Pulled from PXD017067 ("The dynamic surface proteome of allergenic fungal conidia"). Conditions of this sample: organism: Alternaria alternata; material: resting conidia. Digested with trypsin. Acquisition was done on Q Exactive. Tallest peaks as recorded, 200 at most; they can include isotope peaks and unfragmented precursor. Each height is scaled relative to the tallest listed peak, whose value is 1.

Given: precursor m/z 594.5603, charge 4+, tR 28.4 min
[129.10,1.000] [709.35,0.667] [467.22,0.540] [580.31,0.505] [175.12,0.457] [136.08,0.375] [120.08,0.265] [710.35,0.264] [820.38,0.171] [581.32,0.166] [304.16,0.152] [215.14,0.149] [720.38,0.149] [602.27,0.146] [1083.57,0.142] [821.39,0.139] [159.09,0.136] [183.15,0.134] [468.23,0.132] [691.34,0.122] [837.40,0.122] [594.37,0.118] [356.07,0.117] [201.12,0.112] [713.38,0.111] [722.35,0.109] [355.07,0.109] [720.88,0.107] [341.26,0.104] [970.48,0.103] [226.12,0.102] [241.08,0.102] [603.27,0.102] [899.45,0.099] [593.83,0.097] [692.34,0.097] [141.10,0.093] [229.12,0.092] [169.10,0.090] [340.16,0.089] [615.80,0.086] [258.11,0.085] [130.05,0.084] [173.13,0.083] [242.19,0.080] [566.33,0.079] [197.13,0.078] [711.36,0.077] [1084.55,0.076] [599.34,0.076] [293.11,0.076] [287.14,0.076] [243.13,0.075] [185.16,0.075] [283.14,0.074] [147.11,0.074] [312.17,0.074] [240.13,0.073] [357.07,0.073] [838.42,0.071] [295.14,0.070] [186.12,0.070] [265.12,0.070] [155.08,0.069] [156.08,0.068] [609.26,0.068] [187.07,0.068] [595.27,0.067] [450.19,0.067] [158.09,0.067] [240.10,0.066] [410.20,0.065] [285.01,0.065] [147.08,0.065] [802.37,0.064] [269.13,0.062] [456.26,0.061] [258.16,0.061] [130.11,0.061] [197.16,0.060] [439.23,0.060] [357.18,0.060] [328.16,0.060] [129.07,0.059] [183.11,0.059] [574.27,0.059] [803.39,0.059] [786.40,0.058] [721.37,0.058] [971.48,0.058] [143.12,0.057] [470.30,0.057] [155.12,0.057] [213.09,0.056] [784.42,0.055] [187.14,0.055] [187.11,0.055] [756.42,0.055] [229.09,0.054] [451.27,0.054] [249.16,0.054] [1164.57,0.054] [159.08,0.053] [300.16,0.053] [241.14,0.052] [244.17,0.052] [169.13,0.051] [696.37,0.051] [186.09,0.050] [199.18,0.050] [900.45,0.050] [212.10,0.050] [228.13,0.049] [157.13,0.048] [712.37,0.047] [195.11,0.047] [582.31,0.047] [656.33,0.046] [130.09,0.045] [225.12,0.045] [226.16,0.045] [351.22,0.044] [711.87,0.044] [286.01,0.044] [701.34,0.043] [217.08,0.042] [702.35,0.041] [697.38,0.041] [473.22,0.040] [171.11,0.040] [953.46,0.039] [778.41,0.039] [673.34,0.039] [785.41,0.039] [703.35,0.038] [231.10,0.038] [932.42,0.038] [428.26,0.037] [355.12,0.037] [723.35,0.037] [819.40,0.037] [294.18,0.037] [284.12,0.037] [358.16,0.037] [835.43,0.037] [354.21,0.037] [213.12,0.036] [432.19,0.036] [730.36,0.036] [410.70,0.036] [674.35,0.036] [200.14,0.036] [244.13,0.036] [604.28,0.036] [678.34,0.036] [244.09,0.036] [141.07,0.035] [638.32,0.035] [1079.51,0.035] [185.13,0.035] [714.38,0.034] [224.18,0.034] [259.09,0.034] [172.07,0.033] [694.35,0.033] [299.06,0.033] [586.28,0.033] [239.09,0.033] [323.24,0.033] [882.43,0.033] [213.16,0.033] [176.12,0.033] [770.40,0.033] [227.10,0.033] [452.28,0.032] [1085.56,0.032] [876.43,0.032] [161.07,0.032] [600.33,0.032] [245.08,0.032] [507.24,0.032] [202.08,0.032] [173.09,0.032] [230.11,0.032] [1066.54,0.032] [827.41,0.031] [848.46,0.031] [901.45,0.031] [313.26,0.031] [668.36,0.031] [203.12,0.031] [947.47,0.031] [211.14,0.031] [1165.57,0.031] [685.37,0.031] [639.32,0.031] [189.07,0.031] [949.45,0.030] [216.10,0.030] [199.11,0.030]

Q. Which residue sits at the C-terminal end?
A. Arginine, symbol R.

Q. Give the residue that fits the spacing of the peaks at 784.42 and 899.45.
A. The spacing comes out at 115.03. That corresponds to aspartate (D), residue mass 115.03.

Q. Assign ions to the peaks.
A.
175.12: y1 +R
304.16: y2 +E
467.22: y3 +Y
580.31: y4 +L
709.35: y5 +E
837.40: y6 +Q
1164.57: y10
953.46: y17 2+
242.19: b2 +KI
341.26: b3 +V
470.30: b4 +E
599.34: b5 +E
713.38: b6 +N
784.42: b7 +A
899.45: b8 +D
970.48: b9 +A
1083.57: b10 +L
720.38: b14 2+
158.09: y1-NH3
287.14: y2-NH3
450.19: y3-NH3
691.34: y5-H2O
819.40: y6-H2O
820.38: y6-NH3
410.20: y6-H2O 2+
574.27: y10-NH3 2+
638.32: y11-NH3 2+
224.18: b2-H2O
323.24: b3-H2O
882.43: b8-NH3
1066.54: b10-NH3
313.26: a3
157.13: internal-AL-CO
159.08: internal-AD-CO
172.07: internal-GN
185.13: internal-AL
185.16: internal-IV-CO
186.09: internal-NA
186.12: internal-KG
187.07: internal-AD
200.14: internal-VQ-CO
201.12: internal-VE-CO
213.16: internal-IV
215.14: internal-EL-CO
216.10: internal-EN-CO
225.12: internal-EL-H2O
228.13: internal-VQ
229.09: internal-GGN
229.12: internal-VE
230.11: internal-QE-CO
231.10: internal-EE-CO
240.10: internal-QE-H2O
241.08: internal-EE-H2O
243.13: internal-EL
244.09: internal-EN
258.11: internal-QE
259.09: internal-EE
265.12: internal-YE-CO
293.11: internal-YE
328.16: internal-GGNV
358.16: internal-VEE
136.08: immonium Y
176.12: y1 isotope
410.70: y6-H2O 2+ isotope
468.23: y3 isotope
581.32: y4 isotope
582.31: y4 2nd isotope
692.34: y5-H2O isotope
710.35: y5 isotope
711.36: y5 2nd isotope
714.38: b6 isotope
720.88: b14 2+ isotope
721.37: b14 2+ 2nd isotope
821.39: y6-NH3 isotope
900.45: b8 isotope
901.45: b8 2nd isotope
971.48: b9 isotope
1165.57: y10 isotope

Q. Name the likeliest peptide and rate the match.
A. KIVEENADALKGGNVQELYER 0.99

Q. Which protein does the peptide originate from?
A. Uncharacterized protein (AA0117_g9829, A0A4Q4N668, Alternaria alternata), residues 292 to 312; number of other genes with the same peptide: 1.